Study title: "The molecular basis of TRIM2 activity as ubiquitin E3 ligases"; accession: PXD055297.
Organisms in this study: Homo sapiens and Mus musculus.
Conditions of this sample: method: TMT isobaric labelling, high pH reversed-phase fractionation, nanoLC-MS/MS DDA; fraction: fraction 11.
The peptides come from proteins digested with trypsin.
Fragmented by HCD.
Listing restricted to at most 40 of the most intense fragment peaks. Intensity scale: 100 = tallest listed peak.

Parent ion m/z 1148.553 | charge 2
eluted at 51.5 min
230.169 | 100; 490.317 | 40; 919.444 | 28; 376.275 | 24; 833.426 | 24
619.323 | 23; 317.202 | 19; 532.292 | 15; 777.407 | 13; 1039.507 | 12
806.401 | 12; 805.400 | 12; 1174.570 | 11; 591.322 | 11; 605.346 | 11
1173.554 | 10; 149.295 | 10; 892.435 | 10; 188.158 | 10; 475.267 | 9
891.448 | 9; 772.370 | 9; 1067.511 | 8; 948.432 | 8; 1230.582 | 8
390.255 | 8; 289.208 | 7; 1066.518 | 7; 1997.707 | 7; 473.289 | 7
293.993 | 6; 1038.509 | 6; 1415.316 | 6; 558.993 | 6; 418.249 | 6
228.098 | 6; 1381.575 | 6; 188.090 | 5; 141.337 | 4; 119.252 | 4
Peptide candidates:
1. (tmt)-STGGSWNFGPQDNNDNK(tmt): secure
Theoretical neutral mass: 2295.0922 Da | Bond coverage: 13 of 16 | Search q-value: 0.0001 | Protein match: Trinucleotide repeat-containing gene 6B protein (Tnrc6b, Q8BKI2) | Residues the ladder does not order: P10-D12
Peak assignments:
- 376.275: y1 +K(tmt)
- 490.317: y2 +N
- 605.346: y3 +D
- 833.426: y5 +NN
- 1173.554: y8 +PQD
- 1230.582: y9 +G
- 317.202: b1 +(tmt)-S
- 418.249: b2 +T
- 475.267: b3 +G
- 532.292: b4 +G
- 619.323: b5 +S
- 805.400: b6 +W
- 919.444: b7 +N
- 1066.518: b8 +F
- 473.289: y2-NH3
- 289.208: a1
- 390.255: a2
- 777.407: a6
- 891.448: a7
- 230.169: intact tag
- 806.401: b6 isotope